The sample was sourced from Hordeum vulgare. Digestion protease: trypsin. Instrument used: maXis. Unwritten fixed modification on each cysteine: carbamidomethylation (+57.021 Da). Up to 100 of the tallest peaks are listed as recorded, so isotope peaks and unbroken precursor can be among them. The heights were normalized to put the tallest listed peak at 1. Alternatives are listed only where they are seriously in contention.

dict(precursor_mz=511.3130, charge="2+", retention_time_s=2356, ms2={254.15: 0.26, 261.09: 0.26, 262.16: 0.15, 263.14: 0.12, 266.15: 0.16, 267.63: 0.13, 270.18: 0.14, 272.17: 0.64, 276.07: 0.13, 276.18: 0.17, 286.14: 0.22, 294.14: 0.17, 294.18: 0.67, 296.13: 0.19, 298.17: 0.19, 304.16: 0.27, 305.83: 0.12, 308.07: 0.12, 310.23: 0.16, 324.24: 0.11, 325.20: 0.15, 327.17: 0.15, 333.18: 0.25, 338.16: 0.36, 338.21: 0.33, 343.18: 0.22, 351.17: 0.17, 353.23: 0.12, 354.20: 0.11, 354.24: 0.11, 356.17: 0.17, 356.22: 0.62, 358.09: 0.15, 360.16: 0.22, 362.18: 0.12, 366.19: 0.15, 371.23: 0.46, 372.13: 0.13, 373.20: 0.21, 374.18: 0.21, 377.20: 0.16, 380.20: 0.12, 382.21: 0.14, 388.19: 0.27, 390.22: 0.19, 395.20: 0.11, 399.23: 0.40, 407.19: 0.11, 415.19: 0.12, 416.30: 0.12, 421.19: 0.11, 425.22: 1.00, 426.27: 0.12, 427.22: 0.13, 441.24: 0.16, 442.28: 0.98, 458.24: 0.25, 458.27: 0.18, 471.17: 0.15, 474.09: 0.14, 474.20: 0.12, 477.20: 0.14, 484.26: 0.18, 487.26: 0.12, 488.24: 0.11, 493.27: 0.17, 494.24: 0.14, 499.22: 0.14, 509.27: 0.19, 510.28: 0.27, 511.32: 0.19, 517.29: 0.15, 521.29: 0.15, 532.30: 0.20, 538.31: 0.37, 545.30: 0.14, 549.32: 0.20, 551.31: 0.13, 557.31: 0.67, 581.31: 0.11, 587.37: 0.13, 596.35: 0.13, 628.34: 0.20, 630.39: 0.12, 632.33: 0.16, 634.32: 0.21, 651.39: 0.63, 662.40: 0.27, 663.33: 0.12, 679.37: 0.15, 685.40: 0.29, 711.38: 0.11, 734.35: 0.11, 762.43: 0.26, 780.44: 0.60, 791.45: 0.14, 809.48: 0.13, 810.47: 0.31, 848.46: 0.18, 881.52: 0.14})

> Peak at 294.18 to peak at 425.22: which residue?
Gap of 131.04 observed, consistent with residue mass 131.04 for methionine (M).

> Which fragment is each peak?
ion	m/z
y2+	294.18
y3+	425.22
y4+	538.31
y5+	651.39
y6+	780.44
b3+	371.23
y6-H2O+	762.43
y6-NH3++	382.21
b3-NH3+	354.20
int ELI-H2O	338.21
int ELI	356.22
int ELIM	487.26

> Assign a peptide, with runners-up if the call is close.
LKELIMFK [0.98]

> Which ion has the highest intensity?
Assignment for m/z 425.22: y3+, i.e. the last 3 residues (MFK), charge 1+.

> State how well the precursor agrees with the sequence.
theoretical_mz=511.3094; error=+7.1 ppm.